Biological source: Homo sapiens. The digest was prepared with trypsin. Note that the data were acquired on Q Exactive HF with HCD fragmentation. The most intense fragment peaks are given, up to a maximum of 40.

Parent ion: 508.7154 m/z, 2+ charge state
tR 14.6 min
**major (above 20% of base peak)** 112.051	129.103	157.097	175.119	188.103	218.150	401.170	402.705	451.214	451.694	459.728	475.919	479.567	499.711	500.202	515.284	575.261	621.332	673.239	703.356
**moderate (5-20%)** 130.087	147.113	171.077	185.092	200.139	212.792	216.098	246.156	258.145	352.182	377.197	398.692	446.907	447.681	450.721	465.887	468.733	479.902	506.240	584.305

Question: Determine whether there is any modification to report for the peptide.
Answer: Yes, it carries phosphorylation on S4.

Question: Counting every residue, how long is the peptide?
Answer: Its length is 8 residues.

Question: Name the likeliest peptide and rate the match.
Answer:
1. NTKS[+79.9663]EMAR (almost certain, 99%)

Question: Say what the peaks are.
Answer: y1 = 175.119; a2 = 188.103; b2 = 216.098; y2 = 246.156; y6-H3PO4²⁺ = 352.182; y3 = 377.197; y6²⁺ = 401.170; y7-H3PO4²⁺ = 402.705; y7²⁺ = 451.694; precursor-H3PO4²⁺ = 459.728; precursor-H2O²⁺ = 499.711; precursor-NH3²⁺ = 500.202; y4 = 506.240; y5-H3PO4 = 575.261; y5 = 673.239; y6-H3PO4 = 703.356

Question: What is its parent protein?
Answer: Alpha-internexin (INA, Q16352), residues 367 to 374.

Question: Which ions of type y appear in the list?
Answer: y1, y2, y3, y4, y5, y6 and y7.

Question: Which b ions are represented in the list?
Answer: b2.

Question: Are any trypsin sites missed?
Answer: missed=1; after K3.